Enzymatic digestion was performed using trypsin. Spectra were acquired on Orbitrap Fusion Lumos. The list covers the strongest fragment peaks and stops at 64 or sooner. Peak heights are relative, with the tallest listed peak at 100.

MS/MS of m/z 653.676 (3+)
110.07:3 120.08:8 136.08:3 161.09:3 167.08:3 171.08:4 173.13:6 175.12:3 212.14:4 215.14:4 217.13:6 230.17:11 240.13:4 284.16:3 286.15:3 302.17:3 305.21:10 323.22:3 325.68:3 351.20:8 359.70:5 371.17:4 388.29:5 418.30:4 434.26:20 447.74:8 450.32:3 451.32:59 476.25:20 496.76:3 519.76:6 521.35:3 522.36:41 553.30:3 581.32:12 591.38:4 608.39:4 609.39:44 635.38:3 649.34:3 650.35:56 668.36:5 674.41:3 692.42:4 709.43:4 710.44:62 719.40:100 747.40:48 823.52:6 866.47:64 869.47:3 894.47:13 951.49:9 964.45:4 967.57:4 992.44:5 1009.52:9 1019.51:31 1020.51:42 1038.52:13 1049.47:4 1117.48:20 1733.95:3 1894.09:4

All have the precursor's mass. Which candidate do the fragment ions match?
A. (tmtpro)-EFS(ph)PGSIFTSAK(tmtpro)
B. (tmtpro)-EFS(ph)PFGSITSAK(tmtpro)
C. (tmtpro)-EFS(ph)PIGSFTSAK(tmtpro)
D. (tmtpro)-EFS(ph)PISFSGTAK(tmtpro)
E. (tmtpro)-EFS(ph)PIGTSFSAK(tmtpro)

Final answer: B, (tmtpro)-EFS(ph)PFGSITSAK(tmtpro). Matched b and y ions by option: 6 for A, 10 for B, 6 for C, 4 for D and 5 for E.

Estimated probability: 0.99
Peak labels:
y1: 451.32
y2: 522.36
y3: 609.39
y4: 710.44
y5: 823.52
y7: 967.57
b1: 434.26
b2: 581.32
b5: 992.44
b6: 1049.47
y3-H2O: 591.38
y4-H2O: 692.42
b3-H3PO4: 650.35
b4-H3PO4: 747.40
b5-H3PO4: 894.47
b6-H3PO4: 951.49
b7-H3PO4: 1038.52
a5: 964.45
internal-IT: 215.14
internal-SIT-H2O: 284.16
internal-SIT: 302.17
imm F: 120.08
cleaved tag: 305.21